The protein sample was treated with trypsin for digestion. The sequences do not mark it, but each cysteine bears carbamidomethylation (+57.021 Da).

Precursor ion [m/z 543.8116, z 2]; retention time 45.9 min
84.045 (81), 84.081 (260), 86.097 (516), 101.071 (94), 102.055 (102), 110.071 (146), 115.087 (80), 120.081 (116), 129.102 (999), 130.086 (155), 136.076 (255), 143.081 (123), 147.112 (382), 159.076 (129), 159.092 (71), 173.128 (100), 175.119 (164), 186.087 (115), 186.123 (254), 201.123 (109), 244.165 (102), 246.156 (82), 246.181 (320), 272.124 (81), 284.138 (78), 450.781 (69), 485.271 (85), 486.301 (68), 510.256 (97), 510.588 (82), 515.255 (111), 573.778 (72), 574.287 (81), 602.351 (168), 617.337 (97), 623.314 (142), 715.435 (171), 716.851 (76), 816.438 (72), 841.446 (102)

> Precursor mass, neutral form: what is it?
The expression (m/z − 1.00728) × 2 evaluates to 1085.609 Da.

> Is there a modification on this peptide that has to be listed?
No, none to report.

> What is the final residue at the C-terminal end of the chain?
Lysine, written K.

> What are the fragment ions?
84.081 is K-NH3 immonium, 86.097 is L/I immonium, 129.102 is y1-H2O, 130.086 is y1-NH3, 147.112 is y1, 159.076 is a2, 246.181 is y2, 450.781 is y9++, 485.271 is b5, 486.301 is y10++, 602.351 is y6, 715.435 is y7, 841.446 is b9

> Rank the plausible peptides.
* DAGKIAGLDVK: 0.99

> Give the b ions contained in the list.
b5 and b9.

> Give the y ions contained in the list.
y1, y2, y6, y7, y9 and y10.

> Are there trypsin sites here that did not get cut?
The sequence shows 1: after K4.

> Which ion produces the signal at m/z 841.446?
The annotation at m/z 841.446 is b9, which stands for the first 9 residues (DAGKIAGLD), charge 1+.